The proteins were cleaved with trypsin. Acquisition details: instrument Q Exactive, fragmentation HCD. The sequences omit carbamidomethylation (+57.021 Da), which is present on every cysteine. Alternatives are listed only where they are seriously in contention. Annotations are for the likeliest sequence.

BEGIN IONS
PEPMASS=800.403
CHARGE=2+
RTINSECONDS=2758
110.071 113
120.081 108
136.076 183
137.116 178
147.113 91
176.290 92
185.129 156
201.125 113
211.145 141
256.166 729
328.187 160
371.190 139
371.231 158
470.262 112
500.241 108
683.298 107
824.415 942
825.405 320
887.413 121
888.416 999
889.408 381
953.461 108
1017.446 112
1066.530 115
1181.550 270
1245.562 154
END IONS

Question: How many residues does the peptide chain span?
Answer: Peptide length = 15 residues.

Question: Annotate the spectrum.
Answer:
185.13  y1 +R(+10)
371.23  y3 +SV
888.42  y8
1017.45  y9 +E
1245.56  y11 +DL
256.17  b3 +AAL
470.26  b5 +VD
824.42  y8-CH4SO
953.46  y9-CH4SO
328.19  LVD internal

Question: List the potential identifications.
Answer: AALVDLEPGTM(ox)DSVR(+10)
Probability: 90%
Competing matches: AALVDLEP(ox)GTMDSVR(+10) (confidence 5%)
The site of the modification is ambiguous.

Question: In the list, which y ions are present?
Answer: y1, y3, y8, y9 and y11.